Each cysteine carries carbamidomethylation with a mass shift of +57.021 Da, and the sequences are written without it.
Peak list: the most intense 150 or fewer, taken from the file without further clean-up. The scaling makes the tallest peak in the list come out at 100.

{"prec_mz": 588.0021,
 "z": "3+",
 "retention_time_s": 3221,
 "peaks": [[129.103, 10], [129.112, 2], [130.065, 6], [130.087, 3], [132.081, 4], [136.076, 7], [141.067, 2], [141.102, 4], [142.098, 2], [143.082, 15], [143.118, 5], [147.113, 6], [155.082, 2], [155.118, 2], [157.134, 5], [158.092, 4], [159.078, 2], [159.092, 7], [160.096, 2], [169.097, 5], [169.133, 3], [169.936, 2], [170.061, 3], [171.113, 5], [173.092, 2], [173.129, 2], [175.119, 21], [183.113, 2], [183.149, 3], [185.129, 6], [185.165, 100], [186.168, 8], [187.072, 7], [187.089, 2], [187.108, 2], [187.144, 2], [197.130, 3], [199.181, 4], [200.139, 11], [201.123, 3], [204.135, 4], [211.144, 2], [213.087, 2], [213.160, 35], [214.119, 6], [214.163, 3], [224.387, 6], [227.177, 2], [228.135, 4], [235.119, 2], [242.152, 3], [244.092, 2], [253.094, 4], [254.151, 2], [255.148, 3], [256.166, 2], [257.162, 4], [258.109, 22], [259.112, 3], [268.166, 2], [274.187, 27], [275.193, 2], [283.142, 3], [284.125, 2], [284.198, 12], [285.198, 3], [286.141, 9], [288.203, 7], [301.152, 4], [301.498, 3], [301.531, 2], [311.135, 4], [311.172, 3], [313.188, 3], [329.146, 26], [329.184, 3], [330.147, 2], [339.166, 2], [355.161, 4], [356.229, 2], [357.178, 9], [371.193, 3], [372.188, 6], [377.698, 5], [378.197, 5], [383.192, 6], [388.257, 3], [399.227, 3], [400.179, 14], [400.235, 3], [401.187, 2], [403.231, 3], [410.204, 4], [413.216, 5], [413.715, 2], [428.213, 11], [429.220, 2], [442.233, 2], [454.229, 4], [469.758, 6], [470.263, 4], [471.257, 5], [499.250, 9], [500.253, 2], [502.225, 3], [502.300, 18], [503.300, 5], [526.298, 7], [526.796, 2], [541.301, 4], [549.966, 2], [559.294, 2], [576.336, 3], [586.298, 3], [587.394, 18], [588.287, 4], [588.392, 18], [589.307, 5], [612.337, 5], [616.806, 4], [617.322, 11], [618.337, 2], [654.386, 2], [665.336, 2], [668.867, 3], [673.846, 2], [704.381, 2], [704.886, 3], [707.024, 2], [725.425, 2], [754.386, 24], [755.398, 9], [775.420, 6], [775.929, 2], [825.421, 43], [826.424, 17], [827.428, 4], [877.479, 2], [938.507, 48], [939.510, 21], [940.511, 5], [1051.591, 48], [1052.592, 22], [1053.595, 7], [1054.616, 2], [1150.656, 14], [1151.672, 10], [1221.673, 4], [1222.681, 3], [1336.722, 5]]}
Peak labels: 185.165 is a2 | 938.507 is y8 | 1051.591 is y9 | 825.421 is y7 | 213.160 is b2 | 274.187 is y2 | 329.146 is int(AAAD) | 754.386 is y6 | 1052.592 is y9 iso1 | 258.109 is int(AAD) | 939.510 is y8 iso1 | 175.119 is y1 | 502.300 is y4 | 826.424 is y7 iso1 | 143.082 is int(AA) | 1150.656 is y10 | 284.198 is b3 | 617.322 is y5 | 286.141 is int(DAV) | 357.178 is int(ADAV) | 186.168 is a2 iso1 | 526.298 is y9^2+ | 187.072 is int(AD) | 1053.595 is y9 iso2 | 214.119 is int(AAA) | 185.129 is int(IA) | 469.758 is y8^2+ | 775.420 is y15^2+ | 143.118 is int(AV-CO) | 612.337 is b7 | 171.113 is int(AV) | 413.216 is y7^2+ | 1336.722 is y12 | 940.511 is y8 iso2 | 157.134 is int(IA-CO) | 377.698 is y6^2+ | 503.300 is y4 iso1 | 470.263 is y8^2+ iso1 | 541.301 is b6 | 253.094 is int(HD) | 257.162 is y2-NH3 | 199.181 is int(IL-CO) | 158.092 is y1-NH3 | 827.428 is y7 iso2 | 399.227 is int(DAVI) | 403.231 is y3 | 214.163 is b2 iso1 | 704.886 is y13^2+ iso1 | 285.198 is b3 iso1 | 259.112 is int(AAD) iso1 | 668.867 is y12^2+ | 704.381 is y13^2+ | 330.147 is int(AAAD) iso1 | 159.078 is int(AD-CO) | 775.929 is y15^2+ iso1 | 256.166 is int(IAA) | 413.715 is y7^2+ iso1 | 275.193 is y2 iso1 | 526.796 is y9^2+ iso1 | 227.177 is int(IL)
Proposed peptide: VIAAADAVILAHDVEVR
Confidence in the match: very high
PTMs: none | Error: +3.4 ppm | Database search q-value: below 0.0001 | Measured neutral mass: 1760.984 Da

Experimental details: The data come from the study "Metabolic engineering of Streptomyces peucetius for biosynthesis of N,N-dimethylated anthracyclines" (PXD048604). The sample was obtained from Streptomyces peucetius subsp. caesius. Protein cleavage by trypsin. Mass spectrometer Q Exactive HF, fragmentation HCD.